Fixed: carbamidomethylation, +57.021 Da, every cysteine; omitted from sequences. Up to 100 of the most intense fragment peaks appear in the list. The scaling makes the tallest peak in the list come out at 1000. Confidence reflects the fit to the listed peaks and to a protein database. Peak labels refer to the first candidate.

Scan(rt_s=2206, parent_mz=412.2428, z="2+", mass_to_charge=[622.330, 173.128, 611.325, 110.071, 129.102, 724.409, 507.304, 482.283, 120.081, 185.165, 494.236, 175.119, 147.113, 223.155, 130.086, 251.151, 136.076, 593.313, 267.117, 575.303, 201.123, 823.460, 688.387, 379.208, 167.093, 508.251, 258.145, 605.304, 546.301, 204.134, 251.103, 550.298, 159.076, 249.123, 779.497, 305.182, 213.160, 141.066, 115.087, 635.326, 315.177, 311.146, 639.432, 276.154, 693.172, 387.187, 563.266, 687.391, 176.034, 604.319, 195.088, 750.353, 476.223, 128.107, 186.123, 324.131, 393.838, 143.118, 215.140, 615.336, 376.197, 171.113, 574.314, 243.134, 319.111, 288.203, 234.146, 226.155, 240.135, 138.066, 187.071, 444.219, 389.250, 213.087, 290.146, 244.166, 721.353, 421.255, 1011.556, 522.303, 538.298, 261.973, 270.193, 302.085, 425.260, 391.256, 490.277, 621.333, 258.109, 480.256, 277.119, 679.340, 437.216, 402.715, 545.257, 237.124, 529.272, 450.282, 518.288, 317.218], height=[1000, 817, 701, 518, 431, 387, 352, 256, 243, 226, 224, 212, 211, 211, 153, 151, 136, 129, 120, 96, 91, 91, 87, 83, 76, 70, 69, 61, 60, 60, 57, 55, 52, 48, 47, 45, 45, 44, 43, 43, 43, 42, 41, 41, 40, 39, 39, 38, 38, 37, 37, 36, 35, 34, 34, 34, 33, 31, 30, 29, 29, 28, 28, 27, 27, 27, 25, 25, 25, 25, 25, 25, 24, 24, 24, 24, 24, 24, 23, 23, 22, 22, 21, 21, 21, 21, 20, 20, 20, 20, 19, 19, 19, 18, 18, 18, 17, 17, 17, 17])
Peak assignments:
m/z 175.119: y1 +R
m/z 288.203: y2 +L
m/z 425.260: y3 +H
m/z 482.283: y4 +G
m/z 611.325: y5 +E
m/z 724.409: y6 +L
m/z 213.160: b2 +VL
m/z 270.193: y2-H2O
m/z 593.313: y5-H2O
m/z 185.165: a2
m/z 324.131: int. EGH
m/z 437.216: int. LEGH
m/z 110.071: Imm-H
Possible peptides:
1) VLEGHLR | high
Mods: none | Precursor mass error: -0.2 ppm | Explained intensity: 28% | Cleavages seen: 6 of 6 | Residues the ladder does not order: none

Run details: Cell-free extracts and soluble and membrane fractions from cultures grown on H2 with tetrachloroethene were analysed by discovery shotgun proteomics. These runs guided peptide selection for a targeted, heavy-peptide quantification. Proteolysis: trypsin. MS instrument: Orbitrap Exploris 480.